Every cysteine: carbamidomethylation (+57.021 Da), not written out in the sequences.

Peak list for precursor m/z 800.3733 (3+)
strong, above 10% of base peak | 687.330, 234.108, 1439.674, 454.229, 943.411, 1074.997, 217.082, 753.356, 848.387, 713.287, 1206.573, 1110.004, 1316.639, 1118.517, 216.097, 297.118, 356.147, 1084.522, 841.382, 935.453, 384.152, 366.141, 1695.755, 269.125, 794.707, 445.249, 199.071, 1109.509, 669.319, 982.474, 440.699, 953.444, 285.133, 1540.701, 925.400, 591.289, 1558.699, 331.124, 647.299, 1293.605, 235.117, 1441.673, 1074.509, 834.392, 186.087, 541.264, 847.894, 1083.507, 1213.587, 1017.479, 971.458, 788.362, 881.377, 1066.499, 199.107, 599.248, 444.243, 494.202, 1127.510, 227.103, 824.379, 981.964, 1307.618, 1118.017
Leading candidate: QGGASQSDKTPEELFHPLGADSQ, highly likely
Modified residues: none; Explained intensity: 70%; Bonds covered: 7 of 22; Protein: Solute carrier family 2, facilitated glucose transporter member 1 (SLC2A1, P11166); Protein positions: 469-491; Protein's organism: Homo sapiens; Measured neutral mass: 2398.098 Da; Stretches of unproven order: Q1-G2, G3-T10, P11-E12, E13-L14, P17-D21, S22-Q23
Identified fragments: b2+ = 186.087 | internal-TP = 199.107 | y2-H2O+ = 216.097 | y2-NH3+ = 217.082 | internal-PE = 227.103 | y2+ = 234.108 | internal-HP = 235.117 | internal-FH = 285.133 | b4-NH3+ = 297.118 | y3-H2O+ = 331.124 | internal-PEE = 356.147 | b5-NH3+ = 384.152 | internal-PLGAD = 454.229 | internal-PLGADS = 541.264 | b7-NH3+ = 599.248 | y7-H2O+ = 669.319 | y7+ = 687.330 | b8-H2O+ = 713.287 | internal-PEELFH = 753.356 | b15++ = 788.362 | parent-NH3+++ = 794.707 | y8+ = 824.379 | b9-H2O+ = 841.382 | b16-H2O++ = 847.894 | b16-NH3++ = 848.387 | b10-NH3+ = 943.411 | y9-H2O+ = 953.444 | y9+ = 971.458 | b19-NH3++ = 981.964 | b19-NH3++ isotope = 982.474 | b20-NH3++ = 1017.479 | b21-H2O++ = 1074.509 | b21-NH3++ = 1074.997 | b21++ = 1083.507 | b22-H2O++ = 1118.017 | b22-NH3++ = 1118.517 | y22-NH3++ = 1127.510 | y11+ = 1213.587 | y13+ = 1439.674 | b15-NH3+ = 1558.699 | b16-NH3+ = 1695.755

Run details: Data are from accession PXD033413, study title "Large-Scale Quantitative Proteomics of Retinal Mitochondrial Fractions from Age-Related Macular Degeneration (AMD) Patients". The origin of the sample is Homo sapiens. Digestion was done with trypsin. The data come from Orbitrap Fusion Lumos.